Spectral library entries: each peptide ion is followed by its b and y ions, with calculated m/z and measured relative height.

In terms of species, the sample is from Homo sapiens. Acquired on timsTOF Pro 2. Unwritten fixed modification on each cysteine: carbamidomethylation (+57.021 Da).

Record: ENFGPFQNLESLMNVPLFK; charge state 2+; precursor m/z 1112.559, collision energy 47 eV
504.318	999	y4
717.429	908	y6
848.470	477	y7
961.554	545	y8
1048.586	772	y9
1177.629	818	y10

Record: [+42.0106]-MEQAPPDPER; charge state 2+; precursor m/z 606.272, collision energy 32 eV
303.101	560	b2
401.214	424	y3
431.159	530	b3
502.197	726	b4
613.294	681	y5
710.347	999	y6
781.384	182	y7
909.442	151	y8

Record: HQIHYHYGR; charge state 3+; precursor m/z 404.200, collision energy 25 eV
395.204	534	y3
532.263	360	y4
537.267	999	y8++
695.326	302	y5
832.385	116	y6

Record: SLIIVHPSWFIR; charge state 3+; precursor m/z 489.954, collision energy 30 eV
218.139	174	y3++
403.221	507	y6++
424.255	79	b8++
427.292	555	b4
435.271	246	y3
471.751	484	y7++
521.285	206	y8++
577.827	587	y9++
621.351	222	y4
634.369	389	y10++
708.383	159	y5
805.436	999	y6
942.494	198	y7
1041.563	309	y8

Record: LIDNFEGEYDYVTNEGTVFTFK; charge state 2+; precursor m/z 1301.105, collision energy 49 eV
227.175	116	b2
294.181	97	y2
342.202	892	b3
395.229	543	y3
456.245	417	b4
542.297	999	y4
603.314	562	b5
641.366	951	y5
732.356	466	b6
742.413	233	y6
789.378	233	b7
799.435	233	y7
918.420	242	b8
928.477	349	y8
1042.520	116	y9
1081.484	262	b9
1143.568	213	y10
1196.511	97	b10
1683.790	543	y14

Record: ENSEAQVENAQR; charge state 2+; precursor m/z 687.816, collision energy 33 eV
460.167	500	b4
488.258	541	y4
617.300	999	y5
716.369	833	y6
758.332	500	b7
915.464	416	y8
1044.507	458	y9

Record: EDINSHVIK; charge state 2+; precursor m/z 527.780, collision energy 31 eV
245.077	960	b2
496.324	845	y4
559.236	634	b5
697.399	442	y6
810.483	999	y7

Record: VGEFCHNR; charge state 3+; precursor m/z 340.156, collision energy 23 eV
289.162	184	y2
293.629	304	y4++
367.164	456	y5++
422.674	480	b7++
426.221	831	y3
433.208	352	b4
460.196	887	y7++
586.251	999	y4
733.320	496	y5
862.362	232	y6

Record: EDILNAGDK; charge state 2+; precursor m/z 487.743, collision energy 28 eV
245.077	201	b2
262.140	353	y2
319.161	372	y3
358.161	140	b3
390.198	292	y4
504.241	969	y5
617.325	999	y6
730.409	262	y7
845.436	152	y8

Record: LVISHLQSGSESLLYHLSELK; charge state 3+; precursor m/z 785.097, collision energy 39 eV
260.197	547	y2
363.711	174	y6++
389.239	278	y3
413.276	285	b4
445.243	174	y7++
468.269	420	b9++
476.271	396	y4
501.785	460	y8++
550.335	325	b5
558.327	460	y9++
576.306	523	b11++
589.356	452	y5
601.843	270	y10++
619.822	373	b12++
663.419	333	b6
666.364	317	y11++
676.364	365	b13++
726.414	999	y6
738.391	166	y13++
791.477	333	b7
845.936	444	y15++
878.509	341	b8
882.968	444	b16++
889.478	516	y7
902.478	650	y16++
935.531	95	b9
939.510	389	b17++
971.007	349	y17++
1002.562	198	y8
1014.523	404	y18++
1022.563	79	b10
1047.547	333	b19++
1071.066	206	y19++
1115.646	79	y9
1202.678	293	y10
1238.638	206	b12